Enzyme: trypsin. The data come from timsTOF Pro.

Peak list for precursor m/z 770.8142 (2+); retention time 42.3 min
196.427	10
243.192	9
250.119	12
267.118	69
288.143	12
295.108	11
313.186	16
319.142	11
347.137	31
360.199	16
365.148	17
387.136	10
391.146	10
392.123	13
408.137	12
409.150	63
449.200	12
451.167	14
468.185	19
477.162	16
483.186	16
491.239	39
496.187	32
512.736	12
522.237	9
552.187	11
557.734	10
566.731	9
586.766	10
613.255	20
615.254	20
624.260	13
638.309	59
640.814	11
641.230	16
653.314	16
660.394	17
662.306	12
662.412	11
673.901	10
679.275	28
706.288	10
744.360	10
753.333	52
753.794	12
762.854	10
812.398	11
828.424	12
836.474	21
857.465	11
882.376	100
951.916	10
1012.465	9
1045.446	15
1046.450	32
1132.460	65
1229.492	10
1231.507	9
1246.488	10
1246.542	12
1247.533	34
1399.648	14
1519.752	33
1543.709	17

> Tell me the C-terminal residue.
Residue: arginine (R).

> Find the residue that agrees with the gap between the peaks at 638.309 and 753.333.
The step is 115.024; aspartate (D) has residue mass 115.027 and matches it.

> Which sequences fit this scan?
#1 MYNSYEDFMANR (0.99)

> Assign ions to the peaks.
267.118	a2
295.108	b2
347.137	internal YNS-H2O
360.199	y3
365.148	internal YNS
391.146	b3-H2O
392.123	b3-NH3
408.137	internal YED
409.150	b3
491.239	y4
496.187	b4
557.734	y9-H2O(2+)
566.731	y9(2+)
615.254	y10-NH3(2+)
638.309	y5
641.230	b5-H2O
753.333	y6
882.376	y7
1045.446	y8
1132.460	y9
1229.492	y10-NH3

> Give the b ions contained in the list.
b2, b3 and b4.

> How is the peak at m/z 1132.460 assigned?
m/z 1132.460 corresponds to y9, i.e. the last 9 residues (SYEDFMANR), charge 1+.

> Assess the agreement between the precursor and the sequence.
Calc. m/z 770.8134, error +1.0 ppm.